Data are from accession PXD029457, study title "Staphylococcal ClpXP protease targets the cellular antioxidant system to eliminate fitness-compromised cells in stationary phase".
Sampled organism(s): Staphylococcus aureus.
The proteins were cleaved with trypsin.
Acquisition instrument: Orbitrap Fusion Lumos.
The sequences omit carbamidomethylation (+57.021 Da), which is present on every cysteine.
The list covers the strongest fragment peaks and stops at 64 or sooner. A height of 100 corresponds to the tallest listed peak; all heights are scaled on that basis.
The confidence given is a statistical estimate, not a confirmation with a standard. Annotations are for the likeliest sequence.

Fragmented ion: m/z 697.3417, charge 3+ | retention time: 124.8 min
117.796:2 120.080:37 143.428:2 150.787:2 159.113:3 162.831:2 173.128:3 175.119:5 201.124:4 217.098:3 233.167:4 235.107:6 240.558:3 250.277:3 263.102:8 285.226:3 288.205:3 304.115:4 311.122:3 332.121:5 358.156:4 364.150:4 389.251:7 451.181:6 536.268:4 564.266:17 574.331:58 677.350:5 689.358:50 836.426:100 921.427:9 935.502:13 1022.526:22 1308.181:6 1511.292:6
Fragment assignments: 175.119 y1, 288.205 y2, 389.251 y3, 574.331 y5, 689.358 y6, 836.426 y7, 935.502 y8, 1022.526 y9, 201.124 b2, 564.266 b5, 677.350 b6, 921.427 b8, 173.128 a2, 536.268 a5, 217.098 internal-FS-H2O, 235.107 internal-FS, 263.102 internal-DF, 304.115 internal-STD, 364.150 internal-TDF, 451.181 internal-STDF, 120.080 imm(F)
Peptide matches:
1) ISTDFIEDFSVFDGQTIR, probability 99%
Modified residues: none | Formula: C94H140N22O32 | Calculated monoisotopic mass: 2089.0004 Da | Explained intensity: 88% | Bonds covered: 12 of 17 | Source protein: Small ribosomal subunit protein bS1 (rpsA, Q99U14) | Organism: Staphylococcus aureus | Measured neutral mass: 2089.003 Da